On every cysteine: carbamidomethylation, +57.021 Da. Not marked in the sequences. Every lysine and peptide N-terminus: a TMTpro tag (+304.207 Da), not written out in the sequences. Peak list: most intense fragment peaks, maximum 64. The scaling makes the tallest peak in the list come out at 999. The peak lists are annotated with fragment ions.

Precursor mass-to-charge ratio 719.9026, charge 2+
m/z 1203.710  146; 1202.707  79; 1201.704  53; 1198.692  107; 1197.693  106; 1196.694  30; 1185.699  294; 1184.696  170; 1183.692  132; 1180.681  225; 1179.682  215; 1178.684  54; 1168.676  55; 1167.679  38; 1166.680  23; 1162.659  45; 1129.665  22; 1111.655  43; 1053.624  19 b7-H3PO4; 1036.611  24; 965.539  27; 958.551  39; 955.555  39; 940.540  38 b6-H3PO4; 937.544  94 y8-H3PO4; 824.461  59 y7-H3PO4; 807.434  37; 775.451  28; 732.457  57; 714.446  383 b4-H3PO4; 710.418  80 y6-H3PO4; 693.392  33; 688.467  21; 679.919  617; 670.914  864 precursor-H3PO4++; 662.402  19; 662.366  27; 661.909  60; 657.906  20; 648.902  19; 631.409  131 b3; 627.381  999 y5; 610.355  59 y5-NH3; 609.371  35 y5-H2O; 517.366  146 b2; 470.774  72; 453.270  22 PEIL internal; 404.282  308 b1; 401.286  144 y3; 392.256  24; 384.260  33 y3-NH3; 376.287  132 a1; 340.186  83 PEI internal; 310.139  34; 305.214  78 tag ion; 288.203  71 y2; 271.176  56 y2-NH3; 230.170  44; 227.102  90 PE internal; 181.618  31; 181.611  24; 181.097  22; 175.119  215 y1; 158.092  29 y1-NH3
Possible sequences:
1. VINT[Phospho]PEILR (99%)
Molecular formula: C55[13C]7H109N14[15N]2O20P
Precursor error: -0.7 ppm
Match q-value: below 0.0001
Precursor neutral mass: 1437.791 Da

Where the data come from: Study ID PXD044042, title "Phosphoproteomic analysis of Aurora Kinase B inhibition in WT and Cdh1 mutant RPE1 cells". Material from Homo sapiens was analysed. Conditions of this sample: strain: RPE1; material: cells; tmt mix: wild type and Cdh1 mutant, barasertib and untreated. The protease used was trypsin. Setup: Orbitrap Eclipse, HCD.